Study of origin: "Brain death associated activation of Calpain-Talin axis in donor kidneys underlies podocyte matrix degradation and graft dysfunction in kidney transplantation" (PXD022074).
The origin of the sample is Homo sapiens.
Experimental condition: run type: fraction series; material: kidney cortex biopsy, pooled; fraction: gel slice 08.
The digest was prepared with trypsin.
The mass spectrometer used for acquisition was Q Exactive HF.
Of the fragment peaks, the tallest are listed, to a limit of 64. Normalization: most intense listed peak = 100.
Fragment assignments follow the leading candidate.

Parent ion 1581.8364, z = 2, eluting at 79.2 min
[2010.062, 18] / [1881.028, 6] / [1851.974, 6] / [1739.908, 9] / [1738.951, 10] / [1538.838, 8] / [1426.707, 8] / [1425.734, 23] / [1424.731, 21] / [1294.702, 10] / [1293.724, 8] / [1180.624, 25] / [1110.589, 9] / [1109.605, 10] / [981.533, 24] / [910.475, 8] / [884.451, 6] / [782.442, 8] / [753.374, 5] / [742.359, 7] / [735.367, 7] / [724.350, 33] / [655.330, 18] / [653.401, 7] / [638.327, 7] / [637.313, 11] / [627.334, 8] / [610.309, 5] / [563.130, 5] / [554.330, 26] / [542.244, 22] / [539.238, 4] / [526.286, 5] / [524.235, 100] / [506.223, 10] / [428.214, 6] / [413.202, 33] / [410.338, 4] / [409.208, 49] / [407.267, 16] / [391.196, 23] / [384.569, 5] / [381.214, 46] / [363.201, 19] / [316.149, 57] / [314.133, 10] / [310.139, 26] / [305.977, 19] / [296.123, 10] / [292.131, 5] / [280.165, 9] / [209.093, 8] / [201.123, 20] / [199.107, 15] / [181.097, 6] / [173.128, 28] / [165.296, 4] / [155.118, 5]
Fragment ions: 407.27 is y3+ +FLK, 554.33 is y4+ +F, 653.40 is y5+ +V, 782.44 is y6+ +E, 981.53 is y8+ +AQ, 1109.61 is y9+ +Q, 1180.62 is y10+ +A, 1293.72 is y11+ +L, 542.24 is b5+, 655.33 is b6+ +I, 742.36 is b7+ +S, 1425.73 is b14+, 209.09 is b2-H2O+, 310.14 is b3-H2O+, 409.21 is b4-H2O+, 524.24 is b5-H2O+, 637.31 is b6-H2O+, 724.35 is b7-H2O+, 1851.97 is b18-H2O+, 199.11 is a2+, 627.33 is a6+, 173.13 is int TV-CO, 201.12 is int TV, 296.12 is int PDT-H2O, 314.13 is int PDT, 316.15 is int TVD, 413.20 is int PTVD, 428.21 is int AQEV, 526.29 is int PTVDI
Plausible peptides:
1. EPTVDISPDTVGTLSLIMLAQAQEVFFLK (90%)
PTMs: none
Calculated monoisotopic mass: 3161.6570 Da
Precursor error: +0.4 ppm
Share of listed intensity explained: 67%
Bond coverage: 12 of 28
Protein: Programmed cell death 6-interacting protein (PDCD6IP, Q8WUM4)
Location: 174-202
Species: Homo sapiens
Neutral mass: 3161.658 Da
Order not fixed by the main ion series: E1-D5, P8-L14, S15-M18, A22-Q23, F27-K29